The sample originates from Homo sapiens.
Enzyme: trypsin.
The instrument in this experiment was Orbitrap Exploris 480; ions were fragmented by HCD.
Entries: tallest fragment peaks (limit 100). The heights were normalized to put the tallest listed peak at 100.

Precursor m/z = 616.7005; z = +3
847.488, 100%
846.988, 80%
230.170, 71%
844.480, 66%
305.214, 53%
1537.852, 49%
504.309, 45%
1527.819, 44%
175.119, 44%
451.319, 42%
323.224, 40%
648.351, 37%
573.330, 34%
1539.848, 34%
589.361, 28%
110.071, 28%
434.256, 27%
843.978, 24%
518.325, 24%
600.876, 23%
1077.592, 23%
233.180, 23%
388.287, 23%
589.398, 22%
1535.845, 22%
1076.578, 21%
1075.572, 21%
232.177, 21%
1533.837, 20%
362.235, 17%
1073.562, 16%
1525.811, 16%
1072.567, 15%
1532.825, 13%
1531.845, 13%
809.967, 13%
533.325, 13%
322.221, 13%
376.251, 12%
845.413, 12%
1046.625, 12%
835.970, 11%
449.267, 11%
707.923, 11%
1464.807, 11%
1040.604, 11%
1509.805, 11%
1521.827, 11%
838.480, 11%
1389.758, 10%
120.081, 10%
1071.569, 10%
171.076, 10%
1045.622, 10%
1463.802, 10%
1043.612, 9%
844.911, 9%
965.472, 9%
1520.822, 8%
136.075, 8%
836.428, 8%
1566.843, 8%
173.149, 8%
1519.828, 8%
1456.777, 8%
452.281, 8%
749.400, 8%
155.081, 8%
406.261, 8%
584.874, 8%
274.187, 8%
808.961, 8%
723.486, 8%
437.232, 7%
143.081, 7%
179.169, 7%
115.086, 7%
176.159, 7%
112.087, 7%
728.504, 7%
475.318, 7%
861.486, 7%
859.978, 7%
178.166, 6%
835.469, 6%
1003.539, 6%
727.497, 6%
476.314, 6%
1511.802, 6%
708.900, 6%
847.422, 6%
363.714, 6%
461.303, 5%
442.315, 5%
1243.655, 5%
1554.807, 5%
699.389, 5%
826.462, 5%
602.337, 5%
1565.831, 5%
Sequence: [+304.2071]-EVDTSEK[+304.2071]K[+304.2071]
Confidence: very likely
Other candidates: n/a
Precursor error: -1.4 ppm
Matched intensity: 15%
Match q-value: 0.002
Species: Homo sapiens
Measured neutral mass: 1847.080 Da
Residues whose order the peaks leave open: none
Interpreted peaks: 451.32 y1, 442.32 y2 2+, 600.88 y5 2+, 707.92 y7 2+, 434.26 b1, 533.33 b2, 648.35 b3, 749.40 b4, 836.43 b5, 965.47 b6, 699.39 b7 2+, 406.26 a1, 305.21 tag ion